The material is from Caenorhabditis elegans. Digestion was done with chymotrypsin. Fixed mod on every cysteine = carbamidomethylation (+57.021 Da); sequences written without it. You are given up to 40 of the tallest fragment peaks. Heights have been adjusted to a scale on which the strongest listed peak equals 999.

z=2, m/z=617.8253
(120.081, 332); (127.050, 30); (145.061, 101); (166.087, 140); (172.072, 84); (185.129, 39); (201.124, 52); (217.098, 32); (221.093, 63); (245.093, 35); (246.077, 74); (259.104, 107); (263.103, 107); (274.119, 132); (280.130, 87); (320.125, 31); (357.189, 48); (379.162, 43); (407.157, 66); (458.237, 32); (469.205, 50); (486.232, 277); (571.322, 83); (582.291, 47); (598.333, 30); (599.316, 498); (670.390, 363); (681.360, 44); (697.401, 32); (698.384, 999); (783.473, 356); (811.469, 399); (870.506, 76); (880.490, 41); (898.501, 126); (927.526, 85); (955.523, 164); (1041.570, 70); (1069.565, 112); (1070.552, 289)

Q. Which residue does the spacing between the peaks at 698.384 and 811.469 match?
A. The gap equals 113.085 and corresponds to leucine or isoleucine (L/I), which has a residue mass of 113.084.

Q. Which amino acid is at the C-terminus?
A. Phenylalanine, written F.

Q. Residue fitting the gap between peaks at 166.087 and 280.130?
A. A gap of 114.043 fits asparagine (N), residue mass 114.043.

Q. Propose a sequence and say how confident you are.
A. RAEEIVISGNF 99%

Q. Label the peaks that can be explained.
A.
166.087 → y1
280.130 → y2
357.189 → b3
486.232 → b4
599.316 → b5
698.384 → b6
811.469 → b7
898.501 → b8
955.523 → b9
1069.565 → b10
263.103 → y2-NH3
320.125 → y3-NH3
407.157 → y4-NH3
469.205 → b4-NH3
582.291 → b5-NH3
681.360 → b6-NH3
880.490 → b8-H2O
458.237 → a4
571.322 → a5
670.390 → a6
783.473 → a7
870.506 → a8
927.526 → a9
1041.570 → a10
127.050 → internal SG-H2O
145.061 → internal SG
172.072 → internal GN
201.124 → internal IS
259.104 → internal SGN
120.081 → imm(F)

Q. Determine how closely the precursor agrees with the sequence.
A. The calculated value is m/z 617.8250, and the resulting error is +0.6 ppm.

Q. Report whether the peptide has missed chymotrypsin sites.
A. There are none.

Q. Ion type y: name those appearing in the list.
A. y1 and y2.